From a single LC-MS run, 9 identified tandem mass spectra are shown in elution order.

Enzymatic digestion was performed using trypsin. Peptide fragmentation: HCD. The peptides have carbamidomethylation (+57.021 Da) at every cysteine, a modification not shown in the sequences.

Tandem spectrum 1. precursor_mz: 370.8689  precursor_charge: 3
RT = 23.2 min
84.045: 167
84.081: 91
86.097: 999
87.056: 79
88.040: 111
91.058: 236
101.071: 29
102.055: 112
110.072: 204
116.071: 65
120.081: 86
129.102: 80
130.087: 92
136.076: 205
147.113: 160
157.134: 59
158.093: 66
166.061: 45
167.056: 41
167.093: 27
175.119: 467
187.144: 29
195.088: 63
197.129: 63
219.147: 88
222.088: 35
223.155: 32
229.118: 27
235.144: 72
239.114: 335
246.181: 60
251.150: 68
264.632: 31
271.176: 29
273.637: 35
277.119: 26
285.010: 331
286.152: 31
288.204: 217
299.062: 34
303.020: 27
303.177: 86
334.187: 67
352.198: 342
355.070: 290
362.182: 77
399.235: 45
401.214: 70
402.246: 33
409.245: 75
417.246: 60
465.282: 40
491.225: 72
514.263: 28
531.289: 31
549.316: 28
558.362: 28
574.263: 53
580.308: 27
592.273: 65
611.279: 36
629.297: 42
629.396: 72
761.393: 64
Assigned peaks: {"175.119": "y1 +R", "288.204": "y2 +I", "417.246": "y3 +E", "531.289": "y4 +N", "239.114": "b2 +TH", "352.198": "b3 +L", "465.282": "b4 +L", "580.308": "b5 +D", "158.093": "y1-NH3", "271.176": "y2-NH3", "399.235": "y3-H2O", "514.263": "y4-NH3", "334.187": "b3-H2O", "223.155": "internal HL-CO", "229.118": "internal LD", "251.150": "internal HL", "84.045": "Imm-E-H2O", "86.097": "Imm-L/I", "87.056": "Imm-N", "88.040": "Imm-D", "102.055": "Imm-E", "110.072": "Imm-H"}
Interpretation: THLLDNEIR - 0.99

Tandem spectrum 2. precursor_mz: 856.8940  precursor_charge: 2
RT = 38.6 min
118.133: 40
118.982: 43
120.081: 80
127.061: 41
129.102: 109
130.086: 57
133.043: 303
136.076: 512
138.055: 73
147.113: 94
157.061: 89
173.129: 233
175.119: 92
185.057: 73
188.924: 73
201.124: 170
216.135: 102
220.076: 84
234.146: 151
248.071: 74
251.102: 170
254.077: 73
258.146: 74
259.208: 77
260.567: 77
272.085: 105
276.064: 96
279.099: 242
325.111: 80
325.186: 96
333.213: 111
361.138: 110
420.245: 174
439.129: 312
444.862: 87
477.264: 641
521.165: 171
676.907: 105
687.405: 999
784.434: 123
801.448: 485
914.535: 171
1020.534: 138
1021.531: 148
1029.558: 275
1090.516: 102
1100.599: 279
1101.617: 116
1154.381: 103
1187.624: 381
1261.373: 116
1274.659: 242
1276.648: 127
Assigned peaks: {"147.113": "y1 +K", "234.146": "y2 +S", "333.213": "y3 +V", "420.245": "y4 +S", "477.264": "y5 +G", "687.405": "y7 +PI", "801.448": "y8 +N", "914.535": "y9 +I", "1029.558": "y10 +D", "1100.599": "y11 +A", "1187.624": "y12 +S", "1274.659": "y13 +S", "279.099": "b2 +YD", "439.129": "b3 +C", "129.102": "y1-H2O", "130.086": "y1-NH3", "216.135": "y2-H2O", "251.102": "a2", "220.076": "internal CS-CO", "248.071": "internal CS", "258.146": "internal IGS", "276.064": "internal DC", "325.186": "internal INP", "361.138": "internal SSAD", "133.043": "Imm-C(cam)", "136.076": "Imm-Y"}
Interpretation: YDCSSADINPIGSVSK - 0.99

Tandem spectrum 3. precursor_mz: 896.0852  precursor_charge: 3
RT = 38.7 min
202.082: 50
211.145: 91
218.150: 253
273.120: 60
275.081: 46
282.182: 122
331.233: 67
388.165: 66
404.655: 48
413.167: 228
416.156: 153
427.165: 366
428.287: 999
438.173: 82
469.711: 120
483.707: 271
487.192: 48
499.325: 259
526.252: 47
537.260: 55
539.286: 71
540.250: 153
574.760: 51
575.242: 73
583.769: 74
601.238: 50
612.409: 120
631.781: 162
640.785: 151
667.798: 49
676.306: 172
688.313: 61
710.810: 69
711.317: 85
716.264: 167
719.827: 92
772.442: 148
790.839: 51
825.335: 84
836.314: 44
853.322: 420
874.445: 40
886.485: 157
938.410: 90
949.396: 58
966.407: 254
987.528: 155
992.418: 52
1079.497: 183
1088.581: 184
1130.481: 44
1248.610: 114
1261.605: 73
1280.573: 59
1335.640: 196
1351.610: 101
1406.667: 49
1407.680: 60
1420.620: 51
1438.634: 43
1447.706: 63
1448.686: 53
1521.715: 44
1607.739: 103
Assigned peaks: {"218.150": "y2 +AK", "331.233": "y3 +L", "428.287": "y4 +P", "499.325": "y5 +A", "612.409": "y6 +L", "772.442": "y7 +C", "886.485": "y8 +N", "987.528": "y9 +T", "1088.581": "y10 +T", "1248.610": "y11 +C", "1335.640": "y12 +S", "1406.667": "y13 +A", "1607.739": "y15 +SN", "416.156": "b3 +YDH", "487.192": "b4 +A", "601.238": "b5 +N", "716.264": "b6 +D", "853.322": "b7 +H", "427.165": "b7++", "966.407": "b8 +I", "483.707": "b8++", "1079.497": "b9 +I", "540.250": "b9++", "583.769": "b10++ +S", "1280.573": "b11 +N", "640.785": "b11++", "1351.610": "b12 +A", "676.306": "b12++", "1438.634": "b13 +S", "719.827": "b13++", "574.760": "b10-H2O++", "631.781": "b11-H2O++", "667.798": "b12-NH3++", "1420.620": "b13-H2O", "710.810": "b13-H2O++", "711.317": "b13-NH3++", "790.839": "b14-H2O++", "388.165": "a3", "938.410": "a8", "202.082": "internal SN", "211.145": "internal PL", "273.120": "internal SNA", "275.081": "internal NC", "282.182": "internal LAP", "438.173": "internal DHAN", "1407.680": "y13 13C"}
Interpretation: YDHANDHIISNASCTTNCLAPLAK - 0.99

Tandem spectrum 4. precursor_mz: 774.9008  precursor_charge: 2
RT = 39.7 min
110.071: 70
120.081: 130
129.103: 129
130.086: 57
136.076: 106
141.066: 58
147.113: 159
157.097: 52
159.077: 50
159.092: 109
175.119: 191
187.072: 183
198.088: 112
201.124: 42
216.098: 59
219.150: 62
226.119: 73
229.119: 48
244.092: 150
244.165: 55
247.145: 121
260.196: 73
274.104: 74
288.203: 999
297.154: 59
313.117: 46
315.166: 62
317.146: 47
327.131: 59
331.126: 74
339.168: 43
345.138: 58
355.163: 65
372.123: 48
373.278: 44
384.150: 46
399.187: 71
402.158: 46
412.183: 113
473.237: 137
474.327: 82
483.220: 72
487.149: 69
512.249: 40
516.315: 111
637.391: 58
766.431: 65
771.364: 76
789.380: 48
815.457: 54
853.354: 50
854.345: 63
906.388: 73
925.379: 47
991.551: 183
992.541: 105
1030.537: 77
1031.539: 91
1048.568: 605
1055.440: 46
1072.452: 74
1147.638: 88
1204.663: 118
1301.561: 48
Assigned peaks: {"147.113": "y1 +K", "260.196": "y2 +I", "373.278": "y3 +L", "474.327": "y4 +T", "637.391": "y5 +Y", "766.431": "y6 +E", "991.551": "y8 +PQ", "1048.568": "y9 +G", "1147.638": "y10 +V", "1204.663": "y11 +G", "159.077": "b2 +AS", "216.098": "b3 +G", "345.138": "b4 +E", "402.158": "b5 +G", "129.103": "y1-H2O", "130.086": "y1-NH3", "1030.537": "y9-H2O", "1031.539": "y9-NH3", "141.066": "b2-H2O", "198.088": "b3-H2O", "327.131": "b4-H2O", "384.150": "b5-H2O", "483.220": "b6-H2O", "317.146": "a4", "244.092": "internal GEG", "274.104": "internal SGE", "331.126": "internal SGEG", "355.163": "internal PQE", "412.183": "internal GPQE", "136.076": "Imm-Y"}
Interpretation: ASGEGVGPQEYTLIK - 0.99

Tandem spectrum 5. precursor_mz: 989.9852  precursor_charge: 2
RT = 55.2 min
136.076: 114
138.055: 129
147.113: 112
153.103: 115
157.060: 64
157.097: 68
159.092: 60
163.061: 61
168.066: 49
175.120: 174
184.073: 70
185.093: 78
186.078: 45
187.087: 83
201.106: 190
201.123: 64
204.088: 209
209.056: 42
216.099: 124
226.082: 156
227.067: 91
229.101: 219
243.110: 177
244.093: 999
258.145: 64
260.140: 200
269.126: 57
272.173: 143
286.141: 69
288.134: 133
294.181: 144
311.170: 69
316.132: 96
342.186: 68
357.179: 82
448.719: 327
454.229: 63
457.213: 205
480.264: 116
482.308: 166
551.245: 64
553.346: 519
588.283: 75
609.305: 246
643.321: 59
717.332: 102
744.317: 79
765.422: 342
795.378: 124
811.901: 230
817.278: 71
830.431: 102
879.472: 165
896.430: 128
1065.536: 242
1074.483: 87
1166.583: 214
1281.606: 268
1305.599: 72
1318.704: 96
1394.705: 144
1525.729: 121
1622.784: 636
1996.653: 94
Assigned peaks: {"175.120": "y1 +R", "272.173": "y2 +P", "482.308": "y4 +PL", "553.346": "y5 +A", "765.422": "y7 +PD", "879.472": "y8 +N", "1065.536": "y10 +GE", "1166.583": "y11 +T", "1281.606": "y12 +D", "1394.705": "y13 +L", "1525.729": "y14 +M", "1622.784": "y15 +P", "811.901": "y15++", "244.093": "b2 +DQ", "357.179": "b3 +I", "454.229": "b4 +P", "226.082": "b2-H2O", "227.067": "b2-NH3", "795.378": "b7-H2O", "896.430": "b8-H2O", "216.099": "a2", "201.106": "internal PM-CO", "229.101": "internal PM", "342.186": "internal IPM", "457.213": "internal PMLD"}
Interpretation: DQIPMLDTGENPDAPLPR - 0.99

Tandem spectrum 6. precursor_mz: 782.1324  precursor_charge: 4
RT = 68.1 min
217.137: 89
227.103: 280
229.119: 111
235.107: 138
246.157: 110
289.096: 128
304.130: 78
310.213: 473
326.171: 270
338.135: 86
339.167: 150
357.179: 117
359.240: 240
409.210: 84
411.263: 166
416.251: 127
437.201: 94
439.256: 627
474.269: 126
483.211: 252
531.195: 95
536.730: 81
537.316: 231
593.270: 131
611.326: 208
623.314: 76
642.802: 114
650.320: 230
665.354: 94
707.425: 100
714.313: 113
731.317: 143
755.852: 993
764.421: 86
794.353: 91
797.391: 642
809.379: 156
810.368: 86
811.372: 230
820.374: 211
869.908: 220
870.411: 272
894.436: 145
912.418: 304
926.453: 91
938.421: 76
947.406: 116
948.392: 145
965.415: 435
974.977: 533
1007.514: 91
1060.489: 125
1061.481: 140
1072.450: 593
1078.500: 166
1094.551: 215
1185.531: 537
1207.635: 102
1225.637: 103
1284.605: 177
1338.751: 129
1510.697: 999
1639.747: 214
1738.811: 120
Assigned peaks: {"246.157": "y2 +AR", "359.240": "y3 +L", "474.269": "y4 +D", "611.326": "y5 +H", "797.391": "y7 +GE", "912.418": "y8 +D", "1072.450": "y9 +C", "536.730": "y9++", "1185.531": "y10 +L", "593.270": "y10++", "1284.605": "y11 +V", "642.802": "y11++", "1510.697": "y13 +PE", "755.852": "y13++", "1639.747": "y14 +E", "820.374": "y14++", "1738.811": "y15 +V", "869.908": "y15++", "926.453": "y16++ +I", "974.977": "y17++ +P", "650.320": "y17+++", "235.107": "b2 +YA", "794.353": "b7", "965.415": "b9 +NG", "1078.500": "b10 +L", "811.372": "y14-H2O++", "304.130": "b3-H2O", "947.406": "b9-H2O", "948.392": "b9-NH3", "1060.489": "b10-H2O", "1061.481": "b10-NH3", "227.103": "internal EP", "229.119": "internal VE", "289.096": "internal CQ", "310.213": "internal LVP", "326.171": "internal VEP", "439.256": "internal PIVE", "665.354": "internal PIVEPE", "714.313": "internal PEVLCD", "870.411": "y15++ 13C"}
Interpretation: YASICQANGLVPIVEPEVLCDGEHDLAR - 0.99

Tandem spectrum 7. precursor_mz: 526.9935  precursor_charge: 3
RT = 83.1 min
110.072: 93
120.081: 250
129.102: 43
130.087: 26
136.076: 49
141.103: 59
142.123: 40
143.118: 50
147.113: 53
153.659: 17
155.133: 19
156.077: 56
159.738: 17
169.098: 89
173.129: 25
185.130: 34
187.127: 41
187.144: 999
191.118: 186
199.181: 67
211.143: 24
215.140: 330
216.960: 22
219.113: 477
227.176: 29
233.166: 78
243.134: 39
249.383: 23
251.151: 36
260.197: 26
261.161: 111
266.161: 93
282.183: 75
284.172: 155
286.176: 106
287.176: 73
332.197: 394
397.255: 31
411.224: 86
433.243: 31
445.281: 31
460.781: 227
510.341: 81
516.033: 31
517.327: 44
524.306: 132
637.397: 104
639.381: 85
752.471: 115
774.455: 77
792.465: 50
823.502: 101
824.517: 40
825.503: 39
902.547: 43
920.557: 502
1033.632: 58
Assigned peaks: {"147.113": "y1 +K", "284.172": "y2 +H", "397.255": "y3 +L", "510.341": "y4 +L", "639.381": "y5 +E", "752.471": "y6 +I", "823.502": "y7 +A", "920.557": "y8 +P", "460.781": "y8++", "1033.632": "y9 +L", "517.327": "y9++", "215.140": "b2 +TL", "286.176": "b3 +A", "433.243": "b4 +F", "129.102": "y1-H2O", "130.087": "y1-NH3", "266.161": "y2-H2O", "902.547": "y8-H2O", "187.144": "a2", "141.103": "internal PA-CO", "169.098": "internal PA", "185.130": "internal LA", "191.118": "internal AF-CO", "199.181": "internal LL-CO", "211.143": "internal LP", "219.113": "internal AF", "227.176": "internal LL", "233.166": "internal FL-CO", "243.134": "internal IE", "251.151": "internal LH", "261.161": "internal FL", "282.183": "internal LPA", "332.197": "internal LAF", "411.224": "internal PAIE", "445.281": "internal LAFL", "524.306": "internal PAIEL", "110.072": "Imm-H", "120.081": "Imm-F"}
Interpretation: TLAFLLPAIELLHK - 0.99

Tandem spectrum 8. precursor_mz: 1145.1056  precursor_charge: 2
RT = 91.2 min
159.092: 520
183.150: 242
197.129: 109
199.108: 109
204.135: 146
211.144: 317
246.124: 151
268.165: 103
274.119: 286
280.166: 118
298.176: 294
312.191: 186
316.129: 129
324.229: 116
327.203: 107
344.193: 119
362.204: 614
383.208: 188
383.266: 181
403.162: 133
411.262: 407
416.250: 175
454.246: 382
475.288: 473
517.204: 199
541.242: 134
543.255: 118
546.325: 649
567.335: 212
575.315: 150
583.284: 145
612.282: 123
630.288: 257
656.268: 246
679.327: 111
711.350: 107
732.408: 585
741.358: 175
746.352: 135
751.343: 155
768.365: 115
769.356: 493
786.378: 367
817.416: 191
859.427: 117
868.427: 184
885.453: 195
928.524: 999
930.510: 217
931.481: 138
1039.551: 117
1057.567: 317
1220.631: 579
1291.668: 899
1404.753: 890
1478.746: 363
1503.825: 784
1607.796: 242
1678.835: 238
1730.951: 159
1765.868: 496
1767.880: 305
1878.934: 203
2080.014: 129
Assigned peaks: {"204.135": "y2 +GK", "362.204": "y4 +GT", "475.288": "y5 +I", "546.325": "y6 +A", "732.408": "y7 +W", "928.524": "y9 +PV", "1057.567": "y10 +E", "1220.631": "y11 +Y", "1291.668": "y12 +A", "1404.753": "y13 +I", "1503.825": "y14 +V", "1730.951": "y16 +NI", "786.378": "b7", "885.453": "b8 +V", "344.193": "y4-H2O", "1039.551": "y10-H2O", "541.242": "b5-H2O", "656.268": "b6-NH3", "768.365": "b7-H2O", "769.356": "b7-NH3", "868.427": "b8-NH3", "197.129": "internal PV", "246.124": "internal SW-CO", "274.119": "internal SW", "316.129": "internal WE", "327.203": "internal NIV", "383.208": "internal PVW", "403.162": "internal SWE", "454.246": "internal PVWA", "517.204": "internal SWEN", "543.255": "internal WENI", "159.092": "Imm-W"}
Interpretation: GVSWENIVIAYEPVWAIGTGK - 0.99
Looks chimeric with: IPTVISAEGQFSLELEGTELR, charge 2, m/z 1145.10; its peaks: b2 211.144, b3 312.191, b4 411.262, y5 575.315, y13 1478.746, y14 1607.796, y15 1678.835, y16 1765.868

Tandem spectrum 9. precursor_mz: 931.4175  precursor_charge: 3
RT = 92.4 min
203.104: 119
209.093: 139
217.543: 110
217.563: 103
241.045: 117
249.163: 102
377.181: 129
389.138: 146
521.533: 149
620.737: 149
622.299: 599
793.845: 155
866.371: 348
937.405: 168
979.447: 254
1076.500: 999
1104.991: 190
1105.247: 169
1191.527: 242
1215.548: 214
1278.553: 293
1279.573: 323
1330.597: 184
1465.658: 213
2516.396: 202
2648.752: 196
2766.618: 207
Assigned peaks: {"622.299": "y5", "866.371": "y7 +ED", "979.447": "y8 +L", "1076.500": "y9 +P", "1191.527": "y10 +D", "1278.553": "y11 +S", "209.093": "b2-H2O", "377.181": "b4-H2O"}
Interpretation: EPPAFGPMCDLLWSDPLEDFGNER - 0.90